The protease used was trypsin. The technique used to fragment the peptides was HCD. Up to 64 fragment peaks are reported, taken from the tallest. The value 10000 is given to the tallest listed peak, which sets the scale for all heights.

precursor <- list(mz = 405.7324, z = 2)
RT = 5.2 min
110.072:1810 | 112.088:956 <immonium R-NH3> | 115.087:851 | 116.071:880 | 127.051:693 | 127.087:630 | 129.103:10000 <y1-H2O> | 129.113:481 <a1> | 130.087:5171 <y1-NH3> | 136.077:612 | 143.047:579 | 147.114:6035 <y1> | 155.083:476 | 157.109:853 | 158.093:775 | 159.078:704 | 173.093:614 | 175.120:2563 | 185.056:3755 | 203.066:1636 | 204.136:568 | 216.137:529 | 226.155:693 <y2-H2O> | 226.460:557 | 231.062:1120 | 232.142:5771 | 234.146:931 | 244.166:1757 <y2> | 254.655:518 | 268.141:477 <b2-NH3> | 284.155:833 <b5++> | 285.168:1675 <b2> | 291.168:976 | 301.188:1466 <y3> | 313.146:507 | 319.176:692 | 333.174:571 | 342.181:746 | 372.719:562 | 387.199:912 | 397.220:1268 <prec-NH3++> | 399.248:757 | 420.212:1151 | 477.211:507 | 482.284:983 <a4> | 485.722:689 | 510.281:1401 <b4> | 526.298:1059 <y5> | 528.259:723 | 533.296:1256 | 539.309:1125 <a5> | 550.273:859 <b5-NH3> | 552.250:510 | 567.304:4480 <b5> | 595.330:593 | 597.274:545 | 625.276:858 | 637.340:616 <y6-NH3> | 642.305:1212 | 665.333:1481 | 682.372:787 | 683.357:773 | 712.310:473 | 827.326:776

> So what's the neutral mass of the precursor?
Neutral mass = 2 × (m/z − 1.00728) = 809.450 Da.

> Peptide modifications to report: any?
No, none.

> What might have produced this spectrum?
RQPQGPK, 90%

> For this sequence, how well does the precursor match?
The theoretical m/z is 405.7327, which gives an error of -0.7 ppm.

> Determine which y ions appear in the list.
y1, y2, y3 and y5.

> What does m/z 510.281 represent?
You are looking at b4 at m/z 510.281, which corresponds to the first 4 residues (RQPQ), charge 1+.